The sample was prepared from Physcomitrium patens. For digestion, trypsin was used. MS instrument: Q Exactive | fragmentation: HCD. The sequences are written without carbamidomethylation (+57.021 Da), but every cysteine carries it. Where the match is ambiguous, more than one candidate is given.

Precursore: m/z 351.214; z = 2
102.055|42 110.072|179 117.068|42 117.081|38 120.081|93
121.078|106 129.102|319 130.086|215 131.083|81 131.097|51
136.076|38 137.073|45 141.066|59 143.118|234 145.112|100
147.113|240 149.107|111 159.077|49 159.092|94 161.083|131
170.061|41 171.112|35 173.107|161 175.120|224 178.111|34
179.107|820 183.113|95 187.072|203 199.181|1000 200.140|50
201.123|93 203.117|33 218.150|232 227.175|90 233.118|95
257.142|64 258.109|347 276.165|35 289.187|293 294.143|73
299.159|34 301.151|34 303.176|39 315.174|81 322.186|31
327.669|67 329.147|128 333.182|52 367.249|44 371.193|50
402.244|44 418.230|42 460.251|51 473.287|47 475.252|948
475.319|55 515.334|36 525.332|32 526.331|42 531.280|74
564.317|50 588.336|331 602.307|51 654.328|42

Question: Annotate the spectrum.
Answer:
- a(2), 199.181
- y(5), 475.252
- GEA internal, 258.109
- y(6), 588.336
- y(1)-H2O, 129.102
- y(3), 289.187
- y(1), 147.113
- IG-CO internal, 143.118
- y(2), 218.150
- y(1)-NH3, 130.086
- GE internal, 187.072
- GEAA internal, 329.147
- y(2)-NH3, 201.123
- b(2), 227.175
- y(2)-H2O, 200.140
- IGEA internal, 371.193
- GE-CO internal, 159.077
- Imm-E, 102.055
- y(4), 418.230
- IG internal, 171.112

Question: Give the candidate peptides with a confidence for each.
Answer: LIGEAAK
Match confidence: 98%

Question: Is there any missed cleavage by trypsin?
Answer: Missed cleavages: none.

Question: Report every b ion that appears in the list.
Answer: b2.